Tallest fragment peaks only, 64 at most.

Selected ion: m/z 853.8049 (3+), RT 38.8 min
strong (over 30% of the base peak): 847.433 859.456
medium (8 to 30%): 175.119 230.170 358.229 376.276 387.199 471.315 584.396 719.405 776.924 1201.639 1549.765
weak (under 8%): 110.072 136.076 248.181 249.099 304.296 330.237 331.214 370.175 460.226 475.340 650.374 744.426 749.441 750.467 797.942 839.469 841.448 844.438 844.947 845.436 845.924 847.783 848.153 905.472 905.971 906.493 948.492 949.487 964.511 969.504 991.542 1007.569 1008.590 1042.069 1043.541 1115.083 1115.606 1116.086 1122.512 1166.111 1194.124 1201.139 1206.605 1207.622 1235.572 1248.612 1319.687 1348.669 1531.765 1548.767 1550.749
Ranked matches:
1. (tmt)-TFTAVSEK(tmt)DDQEGAFVK(tmt): 0.99
Mods: a TMT 6/10/11-plex tag on the N-terminus, a TMT 6/10/11-plex tag on K8 and a TMT 6/10/11-plex tag on K17; Monoisotopic mass: 2558.3837 Da; Precursor error: +3.6 ppm; Bonds covered: 10 of 16; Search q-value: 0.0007; Protein match: Bleomycin hydrolase (Blmh, P70645); Taxon: Rattus norvegicus; Neutral mass: 2558.393 Da; Order not fixed by the main ion series: F2-A4, S6-E7, K8-D9, Q11-E12, G13-A14
Fragment ions:
| m/z | ion |
|---|---|
| 230.170 | intact tag |
| 331.214 | b1 |
| 376.276 | y1 |
| 475.340 | y2 |
| 650.374 | b4 |
| 719.405 | b9^2+ |
| 749.441 | b5 |
| 750.467 | y5 |
| 776.924 | b10^2+ |
| 797.942 | y10^2+ |
| 847.783 | parent-H2O^3+ |
| 905.472 | b12^2+ |
| 905.971 | y12^2+ |
| 969.504 | b14^2+ |
| 1007.569 | y7 |
| 1115.083 | y16^2+ |

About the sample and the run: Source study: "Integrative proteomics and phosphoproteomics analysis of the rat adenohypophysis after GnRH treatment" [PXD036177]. The origin of the sample is Rattus norvegicus. Proteolysis: trypsin. Fragmentation by HCD; spectra measured on Q Exactive HF.